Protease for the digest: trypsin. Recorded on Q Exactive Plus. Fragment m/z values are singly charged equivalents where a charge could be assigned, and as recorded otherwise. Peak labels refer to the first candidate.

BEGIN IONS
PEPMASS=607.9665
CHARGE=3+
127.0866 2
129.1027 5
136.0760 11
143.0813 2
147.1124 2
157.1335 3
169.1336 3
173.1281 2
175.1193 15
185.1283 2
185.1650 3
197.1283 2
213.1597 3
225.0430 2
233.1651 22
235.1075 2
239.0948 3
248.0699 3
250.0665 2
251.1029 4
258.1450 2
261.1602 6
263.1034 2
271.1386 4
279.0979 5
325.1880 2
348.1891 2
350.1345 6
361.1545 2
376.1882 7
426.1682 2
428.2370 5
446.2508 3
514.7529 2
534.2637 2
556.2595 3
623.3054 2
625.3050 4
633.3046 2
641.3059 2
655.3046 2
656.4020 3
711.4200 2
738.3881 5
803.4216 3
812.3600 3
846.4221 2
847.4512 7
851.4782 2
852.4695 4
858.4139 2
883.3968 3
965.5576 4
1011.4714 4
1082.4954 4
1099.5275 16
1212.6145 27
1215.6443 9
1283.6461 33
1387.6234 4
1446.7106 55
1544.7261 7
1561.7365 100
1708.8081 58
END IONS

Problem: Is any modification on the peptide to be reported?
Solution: No, none to report.

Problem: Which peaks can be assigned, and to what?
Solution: y1 at 175.12 | y3 at 446.25 | y9^2+ at 514.75 | y10 at 1099.53 | y11 at 1212.61 | y12 at 1283.65 | y13 at 1446.71 | y14 at 1561.74 | y15 at 1708.81 | b2 at 261.16 | b3 at 376.19 | y3-H2O at 428.24 | y5-NH3 at 641.31 | y7-NH3 at 812.36 | y8-NH3 at 883.40 | y9-NH3 at 1011.47 | y10-NH3 at 1082.50 | y14-NH3 at 1544.73 | a2 at 233.17 | a3 at 348.19 | int(AL-CO) at 157.13 | int(AL) at 185.13 | int(YA) at 235.11 | int(DY-CO) at 251.10 | int(FD) at 263.10 | int(AQA) at 271.14 | int(DY) at 279.10 | int(DYA) at 350.13 | int(FDY) at 426.17 | imm Y at 136.08

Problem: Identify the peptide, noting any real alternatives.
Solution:
1. IFDYALAQAGNPDRDR (confidence 0.99)

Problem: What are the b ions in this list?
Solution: b2 and b3.

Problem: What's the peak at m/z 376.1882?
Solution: The ion b3 gives the peak at m/z 376.1882; it corresponds to the first 3 residues (IFD), charge 1+.